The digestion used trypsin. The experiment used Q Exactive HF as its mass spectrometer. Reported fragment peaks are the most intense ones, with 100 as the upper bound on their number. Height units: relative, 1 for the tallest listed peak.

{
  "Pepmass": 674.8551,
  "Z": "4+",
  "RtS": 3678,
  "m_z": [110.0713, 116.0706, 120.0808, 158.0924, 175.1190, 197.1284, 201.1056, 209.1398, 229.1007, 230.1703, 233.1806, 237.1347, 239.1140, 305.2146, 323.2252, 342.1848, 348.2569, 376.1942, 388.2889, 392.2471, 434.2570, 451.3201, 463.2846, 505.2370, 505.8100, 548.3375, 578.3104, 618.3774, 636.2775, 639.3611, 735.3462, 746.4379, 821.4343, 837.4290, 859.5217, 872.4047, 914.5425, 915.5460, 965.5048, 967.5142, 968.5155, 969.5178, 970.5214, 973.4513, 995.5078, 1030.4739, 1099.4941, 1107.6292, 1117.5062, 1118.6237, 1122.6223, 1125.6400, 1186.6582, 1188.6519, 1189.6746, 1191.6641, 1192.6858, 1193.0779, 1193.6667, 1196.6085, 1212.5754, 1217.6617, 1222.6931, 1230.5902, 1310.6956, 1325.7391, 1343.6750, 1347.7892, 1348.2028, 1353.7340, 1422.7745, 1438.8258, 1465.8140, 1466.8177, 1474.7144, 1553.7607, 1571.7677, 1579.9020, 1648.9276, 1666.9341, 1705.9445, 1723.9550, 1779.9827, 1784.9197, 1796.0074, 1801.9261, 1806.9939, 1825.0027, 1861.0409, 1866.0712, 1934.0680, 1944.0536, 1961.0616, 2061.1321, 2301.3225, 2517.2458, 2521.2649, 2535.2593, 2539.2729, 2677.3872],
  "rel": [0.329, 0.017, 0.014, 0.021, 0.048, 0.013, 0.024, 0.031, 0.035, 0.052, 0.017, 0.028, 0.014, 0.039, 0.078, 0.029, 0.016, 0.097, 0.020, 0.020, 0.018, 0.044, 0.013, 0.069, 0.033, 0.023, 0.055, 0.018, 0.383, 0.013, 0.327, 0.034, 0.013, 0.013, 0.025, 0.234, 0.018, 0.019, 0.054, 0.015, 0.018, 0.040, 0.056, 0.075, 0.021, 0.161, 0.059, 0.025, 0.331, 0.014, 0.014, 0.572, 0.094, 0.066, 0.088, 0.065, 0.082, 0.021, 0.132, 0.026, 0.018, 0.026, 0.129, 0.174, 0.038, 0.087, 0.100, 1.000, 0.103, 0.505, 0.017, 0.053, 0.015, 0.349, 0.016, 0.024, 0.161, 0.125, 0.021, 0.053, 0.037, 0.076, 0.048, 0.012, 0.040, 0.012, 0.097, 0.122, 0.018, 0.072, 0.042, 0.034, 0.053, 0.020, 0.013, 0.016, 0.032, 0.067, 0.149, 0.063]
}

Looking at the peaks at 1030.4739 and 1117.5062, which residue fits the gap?
The gap is 87.0323, which matches serine (S), residue mass 87.0320.

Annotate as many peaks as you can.
m/z 110.0713: Imm-H
m/z 158.0924: y1-NH3
m/z 175.1190: y1
m/z 201.1056: PM-CO internal
m/z 209.1398: HV-CO internal
m/z 229.1007: PM internal
m/z 237.1347: HV internal
m/z 239.1140: TH internal
m/z 305.2146: tag ion
m/z 342.1848: PML internal
m/z 376.1942: y4
m/z 392.2471: b1
m/z 463.2846: b2
m/z 505.2370: y5
m/z 505.8100: b4++
m/z 548.3375: DK[+304.2071] internal
m/z 578.3104: b3
m/z 636.2775: y6
m/z 735.3462: y7
m/z 872.4047: y8
m/z 973.4513: y9
m/z 1030.4739: y10
m/z 1099.4941: y11-H2O
m/z 1107.6292: b5-H2O
m/z 1117.5062: y11
m/z 1125.6400: b5
m/z 1212.5754: y12-H2O
m/z 1222.6931: b6
m/z 1230.5902: y12
m/z 1325.7391: a7
m/z 1343.6750: y13
m/z 1353.7340: b7
m/z 1438.8258: a8
m/z 1466.8177: b8
m/z 1474.7144: y14
m/z 1553.7607: y15-H2O
m/z 1571.7677: y15
m/z 1579.9020: b9
m/z 1648.9276: b10-H2O
m/z 1666.9341: b10
m/z 1705.9445: b11-H2O
m/z 1723.9550: b11
m/z 1806.9939: b12-H2O
m/z 1825.0027: b12
m/z 1944.0536: b13-H2O
m/z 2061.1321: b14

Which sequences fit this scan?
1. [+304.2071]-SADK[+304.2071]DPMLLSGTHVMEGSGR	99%